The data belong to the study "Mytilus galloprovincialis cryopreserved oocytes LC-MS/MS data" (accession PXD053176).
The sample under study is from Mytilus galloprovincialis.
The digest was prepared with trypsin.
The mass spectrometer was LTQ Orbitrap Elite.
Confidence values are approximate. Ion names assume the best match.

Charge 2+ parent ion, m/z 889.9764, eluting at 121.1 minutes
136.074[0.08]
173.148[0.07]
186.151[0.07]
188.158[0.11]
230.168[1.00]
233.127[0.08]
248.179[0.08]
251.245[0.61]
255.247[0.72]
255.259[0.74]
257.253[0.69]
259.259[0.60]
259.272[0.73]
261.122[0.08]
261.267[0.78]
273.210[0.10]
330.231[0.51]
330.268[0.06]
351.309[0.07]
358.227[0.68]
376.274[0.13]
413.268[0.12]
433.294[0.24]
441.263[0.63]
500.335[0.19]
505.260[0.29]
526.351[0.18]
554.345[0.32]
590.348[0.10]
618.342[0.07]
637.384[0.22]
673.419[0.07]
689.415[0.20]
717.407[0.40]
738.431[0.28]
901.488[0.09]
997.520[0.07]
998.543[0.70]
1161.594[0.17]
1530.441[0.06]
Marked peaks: 376.274 -> y1 | 433.294 -> y2 | 637.384 -> y4 | 738.431 -> y5 | 901.488 -> y6 | 998.543 -> y7 | 1161.594 -> y8 | 358.227 -> b1 | 505.260 -> b2 | 618.342 -> b3 | 441.263 -> b2-CH4SO | 554.345 -> b3-CH4SO | 717.407 -> b4-CH4SO | 330.231 -> a1 | 590.348 -> a3 | 136.074 -> imm(Y) | 230.168 -> cleaved tag
Top candidate: (tmt)-QM(ox)IYPYTGFGK(tmt) (very high, 99%)
Modified residues: a TMT 6/10/11-plex tag on the N-terminus, oxidation on M2 and a TMT 6/10/11-plex tag on K11 | Chemical formula: C78[13C]8H129N15[15N]2O21S | Theoretical neutral mass: 1777.9479 Da | Precursor mass error: -5.4 ppm | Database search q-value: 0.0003 | From protein: Uncharacterized protein (MGAL_10B001469, A0A8B6CUP8) | Species: Mytilus galloprovincialis | Residues the ladder does not order: G8-F9